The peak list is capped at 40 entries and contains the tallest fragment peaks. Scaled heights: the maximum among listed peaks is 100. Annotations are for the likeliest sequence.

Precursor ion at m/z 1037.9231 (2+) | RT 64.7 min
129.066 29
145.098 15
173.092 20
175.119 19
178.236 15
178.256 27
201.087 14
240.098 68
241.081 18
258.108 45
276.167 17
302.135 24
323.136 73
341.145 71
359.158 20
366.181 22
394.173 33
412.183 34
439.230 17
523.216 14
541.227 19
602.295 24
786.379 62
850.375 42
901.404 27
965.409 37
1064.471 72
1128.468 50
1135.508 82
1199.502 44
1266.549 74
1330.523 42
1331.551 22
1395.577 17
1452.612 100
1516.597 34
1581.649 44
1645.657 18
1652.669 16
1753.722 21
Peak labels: 175.119 -> y1+ +R | 276.167 -> y2+ +T | 439.230 -> y3+ +Y | 602.295 -> y4+ +Y | 850.375 -> y6+ +TM[Oxidation] | 965.409 -> y7+ +D | 1128.468 -> y8+ +Y | 1199.502 -> y9+ +A | 1516.597 -> y12+ +GEM | 1645.657 -> y13+ +E | 258.108 -> b2+ +EQ | 359.158 -> b3+ +T | 786.379 -> y6-CH4SO+ | 901.404 -> y7-CH4SO+ | 1064.471 -> y8-CH4SO+ | 1135.508 -> y9-CH4SO+ | 1266.549 -> y10-CH4SO+ | 1452.612 -> y12-CH4SO+ | 1581.649 -> y13-CH4SO+ | 240.098 -> b2-H2O+ | 241.081 -> b2-NH3+ | 341.145 -> b3-H2O+ | 412.183 -> b4-H2O+ | 541.227 -> b5-H2O+ | 145.098 -> internal TA-CO | 173.092 -> internal TA | 201.087 -> internal AE | 302.135 -> internal TAE
Rank 1: EQTAEGEMAYDTM[Oxidation]YYTR
Assignment confidence: 0.99
PTMs: oxidation on M13
Measured neutral mass: 2073.832 Da
Order taken from the database: E1-Q2, G6-M8, T12-M13

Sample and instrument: The sample originates from Moorella thermoacetica ATCC 39073. Sample details: strain: ATCC 39073. For digestion, trypsin was used. Recorded with HCD fragmentation (instrument: Orbitrap Fusion Lumos).